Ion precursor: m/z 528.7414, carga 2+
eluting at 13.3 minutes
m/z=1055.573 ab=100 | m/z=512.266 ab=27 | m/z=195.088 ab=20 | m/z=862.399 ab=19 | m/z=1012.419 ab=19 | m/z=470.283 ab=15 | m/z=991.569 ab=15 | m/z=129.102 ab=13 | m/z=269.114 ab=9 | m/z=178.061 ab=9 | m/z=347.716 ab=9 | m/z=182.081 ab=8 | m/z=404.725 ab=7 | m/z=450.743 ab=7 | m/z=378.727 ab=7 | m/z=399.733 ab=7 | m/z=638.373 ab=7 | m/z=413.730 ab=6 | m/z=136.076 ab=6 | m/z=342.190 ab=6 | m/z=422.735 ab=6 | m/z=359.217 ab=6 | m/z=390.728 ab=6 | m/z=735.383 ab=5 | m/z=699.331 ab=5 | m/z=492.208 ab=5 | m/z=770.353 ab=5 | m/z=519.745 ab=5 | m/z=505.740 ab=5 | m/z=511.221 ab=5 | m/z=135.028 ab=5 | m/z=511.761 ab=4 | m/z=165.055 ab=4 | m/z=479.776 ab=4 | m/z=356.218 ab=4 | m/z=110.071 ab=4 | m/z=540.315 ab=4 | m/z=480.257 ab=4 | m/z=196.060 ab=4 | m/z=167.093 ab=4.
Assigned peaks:
y1 +Y 182.081
y2 +S 269.114
y6 699.331
y7 +Y 862.399
b2 +GH 195.088
b7-H2O 770.353
a2 167.093
imm. H 110.071
imm. Y 136.076
Best candidate: GHYKQSSSY (99%)
Molecular formula: C46H65N13O16
Backbone bonds with an ion: 4 of 8
Protein's organism: Homo sapiens
Precursor neutral mass: 1055.468 Da
Residues whose order the peaks leave open: G1-H2, K4-S7

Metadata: Sample from Homo sapiens. Experimental condition: material: primary tumor tissue (colon); clinical group: colorectal adenocarcinoma; extract: HLA class I peptides (W6/32 immunoprecipitation). No protease digestion was performed before the peptides were measured. Spectrometer: Orbitrap Ascend.